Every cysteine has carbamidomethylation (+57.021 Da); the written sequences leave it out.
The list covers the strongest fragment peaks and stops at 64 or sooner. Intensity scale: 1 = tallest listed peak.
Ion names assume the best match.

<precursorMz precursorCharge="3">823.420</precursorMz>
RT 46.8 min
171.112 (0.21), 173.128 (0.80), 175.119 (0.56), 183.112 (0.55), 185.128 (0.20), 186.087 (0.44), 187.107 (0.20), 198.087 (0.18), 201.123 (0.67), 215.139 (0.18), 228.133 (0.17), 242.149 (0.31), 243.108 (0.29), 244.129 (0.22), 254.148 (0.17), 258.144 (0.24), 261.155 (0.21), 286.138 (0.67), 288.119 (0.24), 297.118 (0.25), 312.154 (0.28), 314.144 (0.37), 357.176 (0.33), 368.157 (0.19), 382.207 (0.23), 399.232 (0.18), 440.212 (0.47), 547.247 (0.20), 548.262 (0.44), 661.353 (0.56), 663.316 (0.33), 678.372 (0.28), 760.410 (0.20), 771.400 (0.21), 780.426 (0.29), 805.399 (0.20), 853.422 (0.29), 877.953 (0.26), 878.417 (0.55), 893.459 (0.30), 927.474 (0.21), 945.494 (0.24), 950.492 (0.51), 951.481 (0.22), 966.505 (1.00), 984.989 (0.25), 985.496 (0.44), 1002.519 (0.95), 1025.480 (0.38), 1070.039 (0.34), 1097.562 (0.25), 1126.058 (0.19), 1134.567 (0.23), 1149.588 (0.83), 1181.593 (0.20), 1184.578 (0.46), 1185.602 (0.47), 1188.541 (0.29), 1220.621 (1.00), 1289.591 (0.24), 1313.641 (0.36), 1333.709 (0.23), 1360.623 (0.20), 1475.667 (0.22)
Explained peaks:
173.128 → a2
201.123 → b2
286.138 → int GLD
661.353 → y7-NH3
183.112 → b2-H2O
950.492 → y10
1184.578 → y12
985.496 → y19 2+ isotope
1313.641 → y13
1070.039 → y21 2+
893.459 → y9
312.154 → b3-H2O
678.372 → y7
877.953 → y17 2+
984.989 → y19 2+
1097.562 → y11
288.119 → int TEG
1134.567 → y22 2+
927.474 → y18 2+
1126.058 → y22-NH3 2+
Peptide call: VTEGLDVVDKVESFGSQSGATSKK (90%)
PTMs: none
Share of listed intensity explained: 35%
Cleavages seen: 11 of 23
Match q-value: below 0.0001
Taxon: Phaeodactylum tricornutum
Neutral mass: 2467.238 Da
Probably mixed in: GQGAIAFGGGAVLGTENK [z=2] - b2 186.087, b3 243.108, y2 261.155, b4 314.144, y5 548.262, y10 945.494, y11 1002.519, y12 1149.588, y13 1220.621, y14 1333.709

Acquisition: The sample was obtained from Phaeodactylum tricornutum. Sample details: material: cells. Digestion: trypsin. Instrument = Q Exactive Plus.